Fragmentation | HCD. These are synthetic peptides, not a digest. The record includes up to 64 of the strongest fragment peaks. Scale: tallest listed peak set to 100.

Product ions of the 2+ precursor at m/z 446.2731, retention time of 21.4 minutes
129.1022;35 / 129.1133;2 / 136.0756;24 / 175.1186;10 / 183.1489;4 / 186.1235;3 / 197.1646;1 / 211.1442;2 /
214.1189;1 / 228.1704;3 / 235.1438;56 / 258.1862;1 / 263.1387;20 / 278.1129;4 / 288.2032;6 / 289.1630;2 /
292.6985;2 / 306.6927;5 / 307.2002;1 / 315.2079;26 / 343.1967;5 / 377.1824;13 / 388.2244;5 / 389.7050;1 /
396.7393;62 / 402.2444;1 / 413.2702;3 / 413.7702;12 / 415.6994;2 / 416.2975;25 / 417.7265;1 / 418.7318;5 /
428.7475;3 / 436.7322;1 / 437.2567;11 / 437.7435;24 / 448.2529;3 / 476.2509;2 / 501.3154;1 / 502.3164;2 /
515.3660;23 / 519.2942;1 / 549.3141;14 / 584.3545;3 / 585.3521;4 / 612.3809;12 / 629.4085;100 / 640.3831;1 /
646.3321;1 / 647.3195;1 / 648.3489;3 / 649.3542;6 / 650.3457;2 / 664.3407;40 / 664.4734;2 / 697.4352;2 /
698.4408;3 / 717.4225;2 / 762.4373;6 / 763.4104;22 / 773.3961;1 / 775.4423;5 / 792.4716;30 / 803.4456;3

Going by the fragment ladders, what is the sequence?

Taking the precursor at m/z 446.2731 with its charge of 2+, we get a neutral mass of 890.532 Da.

y ladder, read from the C-terminal end, beginning with water plus a proton (19.018):
y1 175.1186: +156.1008 = R
y2 288.2032: +113.0846 = L/I
y3 416.2975: +128.0943 = K
y4 515.3660: +99.0685 = V
y5 629.4085: +114.0425 = N
y6 792.4716: +163.0631 = Y
MH+ - last y ion: 99.07 = V

Series: b; read from: N-terminus; start: a proton (1.007):
b2 263.1387: +262.1314 = a gap (could be V + Y, in either order)
b3 377.1824: +114.0437 = N
b4 476.2509: +99.0685 = V
b6 717.4225: +241.1716 = a gap (could be K + L/I, in either order)
The gap from the last b ion to the whole peptide (MH+, less water) is 156.11, which corresponds to R

Matched to VYNVKIR, 890.534 Da calc. The steps do not tell L from I, so the letters chosen there are not shown by the ladders.

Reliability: 0.99
Fragment matches: 175.1186 is y1, 288.2032 is y2, 416.2975 is y3, 515.3660 is y4, 258.1862 is y4++, 629.4085 is y5, 315.2079 is y5++, 792.4716 is y6, 396.7393 is y6++, 263.1387 is b2, 377.1824 is b3, 476.2509 is b4, 717.4225 is b6, 612.3809 is y5-NH3, 306.6927 is y5-NH3++, 775.4423 is y6-NH3, 388.2244 is y6-NH3++, 235.1438 is a2, 448.2529 is a4, 186.1235 is int. NV-CO, 214.1189 is int. NV, 228.1704 is int. VK, 278.1129 is int. YN, 129.1133 is imm. R, 136.0756 is imm. Y